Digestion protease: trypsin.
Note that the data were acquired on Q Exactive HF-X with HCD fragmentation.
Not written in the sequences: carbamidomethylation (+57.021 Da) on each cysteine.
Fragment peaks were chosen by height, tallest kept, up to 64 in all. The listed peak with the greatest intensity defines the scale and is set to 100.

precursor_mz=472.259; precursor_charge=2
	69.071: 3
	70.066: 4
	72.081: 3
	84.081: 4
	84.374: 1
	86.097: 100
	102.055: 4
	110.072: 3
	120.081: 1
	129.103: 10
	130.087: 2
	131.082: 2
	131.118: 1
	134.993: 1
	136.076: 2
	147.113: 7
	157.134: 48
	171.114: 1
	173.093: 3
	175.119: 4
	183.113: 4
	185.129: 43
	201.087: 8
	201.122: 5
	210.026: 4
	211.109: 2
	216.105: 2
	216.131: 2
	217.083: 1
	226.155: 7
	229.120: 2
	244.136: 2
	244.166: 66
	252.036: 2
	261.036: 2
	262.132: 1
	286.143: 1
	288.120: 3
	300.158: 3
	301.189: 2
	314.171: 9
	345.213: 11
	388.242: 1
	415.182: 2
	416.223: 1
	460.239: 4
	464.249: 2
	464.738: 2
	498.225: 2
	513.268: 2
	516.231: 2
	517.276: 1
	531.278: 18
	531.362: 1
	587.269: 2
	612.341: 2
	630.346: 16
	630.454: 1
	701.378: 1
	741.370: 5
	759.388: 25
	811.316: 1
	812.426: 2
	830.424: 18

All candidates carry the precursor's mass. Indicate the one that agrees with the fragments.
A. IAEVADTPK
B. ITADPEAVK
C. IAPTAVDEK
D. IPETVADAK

Option A: IAEVADTPK. Ion types: b and y; matched: 10 for A, 2 for B, 4 for C and 2 for D.

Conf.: near certain, 99%
Assignments: 86.097: immonium L/I; 244.166: y2; 157.134: a2; 185.129: b2; 759.388: y7; 830.424: y8; 531.278: y5; 630.346: y6; 345.213: y3; 129.103: y1-18; 314.171: b3; 201.087: internal AE; 147.113: y1; 226.155: y2-18; 201.122: internal EV-28; 460.239: y4; 70.066: immonium P; 84.081: immonium K-17; 102.055: immonium E; 72.081: immonium V; 173.093: internal AE-28; 300.158: internal AEV; 288.120: internal ADT; 211.109: internal EV-18; 130.087: y1-17; 229.120: internal EV; 612.341: y6-18; 513.268: y5-18; 415.182: internal EVAD; 217.083: internal DT; 171.114: internal VA